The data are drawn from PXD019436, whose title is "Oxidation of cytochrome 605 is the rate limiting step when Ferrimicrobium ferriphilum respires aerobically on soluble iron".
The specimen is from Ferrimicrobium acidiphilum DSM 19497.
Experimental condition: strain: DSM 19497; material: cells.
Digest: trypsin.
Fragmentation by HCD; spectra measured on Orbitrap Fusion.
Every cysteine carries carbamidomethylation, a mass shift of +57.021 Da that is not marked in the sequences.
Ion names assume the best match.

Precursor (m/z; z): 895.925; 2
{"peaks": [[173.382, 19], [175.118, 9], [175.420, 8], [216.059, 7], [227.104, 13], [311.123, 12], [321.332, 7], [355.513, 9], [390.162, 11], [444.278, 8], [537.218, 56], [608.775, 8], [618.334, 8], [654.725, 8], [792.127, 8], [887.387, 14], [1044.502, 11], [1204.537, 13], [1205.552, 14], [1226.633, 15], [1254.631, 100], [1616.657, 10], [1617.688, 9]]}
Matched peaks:
311.123 → y2 +YE
537.218 → y4 +PE
1204.537 → y10
1044.502 → b10
1254.631 → b12 +PI
1226.633 → a12
227.104 → int PE
Peptide candidates:
#1 SDLATVADRDPIPEYE (90%)
Modifications: none | Chemical formula: C77H119N19O30 | Explained intensity: 58% | Bonds covered: 4 of 15 | From protein: Acetoin:2,6-dichlorophenolindophenol oxidoreductase subunit alpha (acoA1, A0A0D8FWC0) | Taxon: Ferrimicrobium acidiphilum | Order not fixed by the main ion series: S1-V6, A7-D10, P11-I12, P13-E14, Y15-E16